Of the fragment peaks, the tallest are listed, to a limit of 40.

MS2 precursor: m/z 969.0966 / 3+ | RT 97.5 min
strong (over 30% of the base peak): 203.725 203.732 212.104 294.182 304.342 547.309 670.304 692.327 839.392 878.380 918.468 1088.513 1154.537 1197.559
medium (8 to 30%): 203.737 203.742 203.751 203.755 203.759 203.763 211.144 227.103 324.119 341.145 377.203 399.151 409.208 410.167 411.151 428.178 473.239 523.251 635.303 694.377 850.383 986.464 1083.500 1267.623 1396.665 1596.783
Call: EREYWNPLFDDENPNFFGPEDFK [0.90]
Mods: none | Calculated monoisotopic mass: 2904.2667 Da | Matched intensity: 37% | Cleavages seen: 9 of 22 | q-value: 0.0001 | Observed mass: 2904.268 Da | Order not shown by the fragments: E1-N6, P7-L8, F9-N13, P14-N15, P19-E20, F22-K23
Marked peaks:
294.182,y2
341.145,int. ENP
399.151,int. GPED
409.208,y3
473.239,int. PLFD
635.303,y5
692.327,y6
839.392,y7
850.383,a6
878.380,b6
986.464,y8
1088.513,b8
1197.559,y10

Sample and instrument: The proteins were cleaved with trypsin. The experiment used Q Exactive as its mass spectrometer.